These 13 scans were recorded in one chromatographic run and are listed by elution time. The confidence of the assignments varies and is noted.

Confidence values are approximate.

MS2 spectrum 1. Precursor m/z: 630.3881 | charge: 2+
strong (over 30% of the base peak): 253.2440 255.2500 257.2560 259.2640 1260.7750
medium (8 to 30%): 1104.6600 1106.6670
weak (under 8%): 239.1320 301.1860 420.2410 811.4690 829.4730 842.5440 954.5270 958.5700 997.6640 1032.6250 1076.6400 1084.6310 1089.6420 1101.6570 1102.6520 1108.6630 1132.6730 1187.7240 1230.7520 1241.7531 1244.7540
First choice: unassigned

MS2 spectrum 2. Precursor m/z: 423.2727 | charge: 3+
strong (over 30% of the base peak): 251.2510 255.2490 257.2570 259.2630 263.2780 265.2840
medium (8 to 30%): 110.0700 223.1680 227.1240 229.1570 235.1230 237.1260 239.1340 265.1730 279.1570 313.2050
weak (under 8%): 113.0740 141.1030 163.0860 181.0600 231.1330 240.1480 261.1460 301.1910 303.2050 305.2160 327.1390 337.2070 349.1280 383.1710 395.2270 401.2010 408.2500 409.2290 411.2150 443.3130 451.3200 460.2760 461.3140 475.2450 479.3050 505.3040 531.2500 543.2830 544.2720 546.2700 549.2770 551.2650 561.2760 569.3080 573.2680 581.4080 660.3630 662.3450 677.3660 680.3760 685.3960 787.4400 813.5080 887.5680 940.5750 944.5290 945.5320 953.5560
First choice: unidentified

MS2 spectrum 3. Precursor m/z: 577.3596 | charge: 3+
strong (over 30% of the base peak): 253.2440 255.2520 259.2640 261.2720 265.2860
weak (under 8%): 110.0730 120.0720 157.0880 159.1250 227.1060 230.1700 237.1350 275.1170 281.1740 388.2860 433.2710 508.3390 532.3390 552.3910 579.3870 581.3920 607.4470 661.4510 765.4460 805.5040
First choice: no peptide assigned

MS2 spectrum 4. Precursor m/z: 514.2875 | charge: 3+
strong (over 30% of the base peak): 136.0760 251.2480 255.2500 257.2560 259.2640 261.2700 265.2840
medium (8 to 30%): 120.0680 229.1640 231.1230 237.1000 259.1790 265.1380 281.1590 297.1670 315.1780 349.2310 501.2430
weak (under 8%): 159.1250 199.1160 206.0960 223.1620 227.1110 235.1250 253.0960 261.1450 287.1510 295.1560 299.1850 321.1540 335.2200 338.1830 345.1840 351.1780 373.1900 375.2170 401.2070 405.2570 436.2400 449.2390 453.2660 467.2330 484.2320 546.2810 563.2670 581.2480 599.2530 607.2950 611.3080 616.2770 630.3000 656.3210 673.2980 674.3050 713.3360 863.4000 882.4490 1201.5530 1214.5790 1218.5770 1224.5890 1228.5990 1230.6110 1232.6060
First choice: (+304.21)-MK(+304.21)GDYYR [0.70]; alternatively something else [0.30]
Fragment assignments:
m/z 338.1830: y2
m/z 501.2430: y3
m/z 616.2770: y4
m/z 206.0960: y4^3+
m/z 673.2980: y5
m/z 321.1540: y2-NH3
m/z 599.2530: y4-NH3
m/z 136.0760: immonium Y

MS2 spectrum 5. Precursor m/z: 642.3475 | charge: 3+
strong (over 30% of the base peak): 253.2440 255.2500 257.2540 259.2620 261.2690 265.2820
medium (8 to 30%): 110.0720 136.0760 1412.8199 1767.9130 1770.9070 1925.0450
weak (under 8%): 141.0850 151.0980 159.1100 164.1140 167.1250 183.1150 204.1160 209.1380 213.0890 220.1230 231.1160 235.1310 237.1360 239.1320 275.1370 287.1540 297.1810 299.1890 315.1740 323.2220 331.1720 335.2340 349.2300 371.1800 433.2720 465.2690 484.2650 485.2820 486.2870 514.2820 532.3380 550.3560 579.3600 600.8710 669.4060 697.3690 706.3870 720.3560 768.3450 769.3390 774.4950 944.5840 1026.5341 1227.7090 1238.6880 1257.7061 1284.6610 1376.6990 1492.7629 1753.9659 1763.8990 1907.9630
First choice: (+304.21)-K(+304.21)YQEAAAC(+57.02)YGR [0.40]; alternatively something else [0.60]
Fragment assignments:
m/z 768.3450: y7
m/z 136.0760: immonium Y

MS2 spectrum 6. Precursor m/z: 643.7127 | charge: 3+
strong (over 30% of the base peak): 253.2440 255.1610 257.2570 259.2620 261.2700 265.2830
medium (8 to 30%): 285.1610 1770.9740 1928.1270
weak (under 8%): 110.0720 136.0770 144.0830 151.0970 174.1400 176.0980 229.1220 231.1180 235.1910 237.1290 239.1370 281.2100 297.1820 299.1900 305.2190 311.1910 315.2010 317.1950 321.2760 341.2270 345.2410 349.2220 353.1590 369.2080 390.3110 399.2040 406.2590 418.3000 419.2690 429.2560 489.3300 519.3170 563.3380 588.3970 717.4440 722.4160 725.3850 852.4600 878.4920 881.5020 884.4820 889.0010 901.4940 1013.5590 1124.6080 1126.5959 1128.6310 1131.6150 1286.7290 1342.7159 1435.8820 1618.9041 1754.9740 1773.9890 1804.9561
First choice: (+304.21)-IAVEAQNK(+304.21)YER [0.50]; alternatively something else [0.50]
Fragment assignments:
m/z 1013.5590: y5
m/z 489.3300: b2
m/z 588.3970: b3
m/z 717.4440: b4
m/z 1754.9740: b10
m/z 881.5020: y4-H2O

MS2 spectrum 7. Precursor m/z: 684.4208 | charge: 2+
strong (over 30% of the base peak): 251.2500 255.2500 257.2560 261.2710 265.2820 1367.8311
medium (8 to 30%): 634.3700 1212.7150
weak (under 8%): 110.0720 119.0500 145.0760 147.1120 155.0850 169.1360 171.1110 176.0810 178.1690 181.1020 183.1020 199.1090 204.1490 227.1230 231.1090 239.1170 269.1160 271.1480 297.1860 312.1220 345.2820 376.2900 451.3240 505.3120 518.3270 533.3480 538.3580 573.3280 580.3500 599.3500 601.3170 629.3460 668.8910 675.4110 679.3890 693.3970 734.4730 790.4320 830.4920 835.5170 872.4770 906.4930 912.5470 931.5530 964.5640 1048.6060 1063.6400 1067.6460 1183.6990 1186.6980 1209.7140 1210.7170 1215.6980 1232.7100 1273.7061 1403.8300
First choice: (+304.21)-VETPVSK(+304.21) [0.75]; alternatively something else [0.25]
Fragment assignments:
m/z 451.3240: y1
m/z 538.3580: y2
m/z 734.4730: y4
m/z 835.5170: y5
m/z 964.5640: y6
m/z 634.3700: b3
m/z 830.4920: b5
m/z 376.2900: a1
m/z 675.4110: precursor-H2O^2+
m/z 1367.8311: precursor

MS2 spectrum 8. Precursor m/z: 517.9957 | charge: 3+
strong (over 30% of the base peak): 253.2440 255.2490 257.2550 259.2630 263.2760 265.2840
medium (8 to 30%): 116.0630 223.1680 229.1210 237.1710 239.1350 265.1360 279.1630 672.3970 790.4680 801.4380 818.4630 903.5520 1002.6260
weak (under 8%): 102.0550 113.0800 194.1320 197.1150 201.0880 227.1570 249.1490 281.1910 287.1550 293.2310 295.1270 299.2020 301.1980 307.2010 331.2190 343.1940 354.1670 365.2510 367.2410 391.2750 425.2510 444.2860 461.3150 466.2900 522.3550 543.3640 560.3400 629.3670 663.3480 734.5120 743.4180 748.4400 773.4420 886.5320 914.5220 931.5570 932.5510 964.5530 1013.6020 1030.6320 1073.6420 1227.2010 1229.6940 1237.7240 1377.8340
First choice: (+304.21)-RVEELVAK(+304.21) [0.55]; alternatively something else [0.45]
Fragment assignments:
m/z 522.3550: y2
m/z 734.5120: y4
m/z 461.3150: b1
m/z 818.4630: b4
m/z 931.5570: b5
m/z 1030.6320: b6
m/z 1073.6420: y7-H2O
m/z 543.3640: b2-NH3
m/z 672.3970: b3-NH3
m/z 801.4380: b4-NH3
m/z 914.5220: b5-NH3
m/z 1013.6020: b6-NH3
m/z 1002.6260: a6
m/z 102.0550: immonium E

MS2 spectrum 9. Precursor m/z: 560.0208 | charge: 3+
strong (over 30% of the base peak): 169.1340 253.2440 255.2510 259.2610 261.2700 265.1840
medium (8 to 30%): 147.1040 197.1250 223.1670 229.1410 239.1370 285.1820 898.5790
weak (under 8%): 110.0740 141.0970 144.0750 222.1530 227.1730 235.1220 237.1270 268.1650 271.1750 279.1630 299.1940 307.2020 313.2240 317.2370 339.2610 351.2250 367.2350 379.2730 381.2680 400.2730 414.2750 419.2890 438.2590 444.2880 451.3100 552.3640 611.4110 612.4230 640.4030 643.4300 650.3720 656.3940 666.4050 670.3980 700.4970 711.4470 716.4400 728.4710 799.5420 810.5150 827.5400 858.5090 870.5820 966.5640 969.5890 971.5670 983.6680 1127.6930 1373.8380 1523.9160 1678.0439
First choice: not identified

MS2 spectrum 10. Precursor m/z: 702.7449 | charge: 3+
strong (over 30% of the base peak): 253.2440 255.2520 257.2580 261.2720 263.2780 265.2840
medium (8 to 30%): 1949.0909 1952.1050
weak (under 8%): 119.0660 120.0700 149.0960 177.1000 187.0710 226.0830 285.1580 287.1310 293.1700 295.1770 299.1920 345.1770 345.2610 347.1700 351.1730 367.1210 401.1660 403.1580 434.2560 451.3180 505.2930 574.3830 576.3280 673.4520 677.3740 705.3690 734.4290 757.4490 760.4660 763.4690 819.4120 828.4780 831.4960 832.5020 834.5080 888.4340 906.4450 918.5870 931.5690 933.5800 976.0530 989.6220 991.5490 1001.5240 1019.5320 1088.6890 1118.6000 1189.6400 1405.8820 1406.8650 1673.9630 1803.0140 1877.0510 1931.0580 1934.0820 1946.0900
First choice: unknown

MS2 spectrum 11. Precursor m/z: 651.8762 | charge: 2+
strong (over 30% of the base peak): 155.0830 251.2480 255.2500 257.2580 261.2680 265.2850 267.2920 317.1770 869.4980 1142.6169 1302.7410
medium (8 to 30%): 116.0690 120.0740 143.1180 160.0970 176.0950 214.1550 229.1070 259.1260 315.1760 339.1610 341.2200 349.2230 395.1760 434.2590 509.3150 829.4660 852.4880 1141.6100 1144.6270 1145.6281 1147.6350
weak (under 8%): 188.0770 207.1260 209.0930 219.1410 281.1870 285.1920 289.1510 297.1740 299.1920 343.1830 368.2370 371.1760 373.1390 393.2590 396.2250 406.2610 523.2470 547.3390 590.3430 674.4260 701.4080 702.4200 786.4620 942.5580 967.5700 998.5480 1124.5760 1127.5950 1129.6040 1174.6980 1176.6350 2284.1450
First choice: (+304.21)-EPGLQIWR [0.45]; alternatively something else [0.55]
Fragment assignments:
m/z 869.4980: y7
m/z 434.2590: b1
m/z 701.4080: b4
m/z 829.4660: b5
m/z 942.5580: b6
m/z 852.4880: y7-NH3
m/z 406.2610: a1
m/z 1302.7410: precursor

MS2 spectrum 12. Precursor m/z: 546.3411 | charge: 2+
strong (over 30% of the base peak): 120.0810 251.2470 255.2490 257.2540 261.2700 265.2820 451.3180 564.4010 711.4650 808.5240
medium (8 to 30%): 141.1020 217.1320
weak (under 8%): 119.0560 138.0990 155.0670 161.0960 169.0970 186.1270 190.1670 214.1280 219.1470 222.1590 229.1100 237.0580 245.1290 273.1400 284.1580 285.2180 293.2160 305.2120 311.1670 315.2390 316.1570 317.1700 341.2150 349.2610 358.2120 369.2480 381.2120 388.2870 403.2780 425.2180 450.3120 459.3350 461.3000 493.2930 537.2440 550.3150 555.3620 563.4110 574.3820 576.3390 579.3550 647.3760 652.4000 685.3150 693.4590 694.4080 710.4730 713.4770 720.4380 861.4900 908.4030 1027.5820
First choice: (+42.01)-AVAPFLK(+304.21) [0.45]; alternatively something else [0.55]
Fragment assignments:
m/z 451.3180: y1
m/z 564.4010: y2
m/z 711.4650: y3
m/z 808.5240: y4
m/z 284.1580: b3
m/z 381.2120: b4
m/z 693.4590: y3-H2O
m/z 358.2120: PFL internal
m/z 120.0810: immonium F
m/z 305.2120: tag ion

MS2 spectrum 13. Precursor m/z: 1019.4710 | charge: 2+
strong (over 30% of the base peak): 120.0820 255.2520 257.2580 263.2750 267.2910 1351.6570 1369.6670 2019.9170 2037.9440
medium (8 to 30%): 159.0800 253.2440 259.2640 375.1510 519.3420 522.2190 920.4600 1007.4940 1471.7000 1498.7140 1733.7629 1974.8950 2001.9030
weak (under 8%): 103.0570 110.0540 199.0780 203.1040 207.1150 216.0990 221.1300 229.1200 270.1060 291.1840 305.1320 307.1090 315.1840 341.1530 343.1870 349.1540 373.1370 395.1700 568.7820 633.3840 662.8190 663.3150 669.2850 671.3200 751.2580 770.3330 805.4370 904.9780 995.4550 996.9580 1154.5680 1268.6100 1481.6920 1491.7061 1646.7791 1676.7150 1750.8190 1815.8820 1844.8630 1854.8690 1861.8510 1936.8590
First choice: no reliable match

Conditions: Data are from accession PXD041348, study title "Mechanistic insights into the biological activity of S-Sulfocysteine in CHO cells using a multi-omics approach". Species of origin: Cricetulus griseus. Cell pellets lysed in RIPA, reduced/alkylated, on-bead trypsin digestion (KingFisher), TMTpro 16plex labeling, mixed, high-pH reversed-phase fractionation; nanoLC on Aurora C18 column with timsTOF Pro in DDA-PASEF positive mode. Protease: trypsin. The experiment used timsTOF Pro as its mass spectrometer.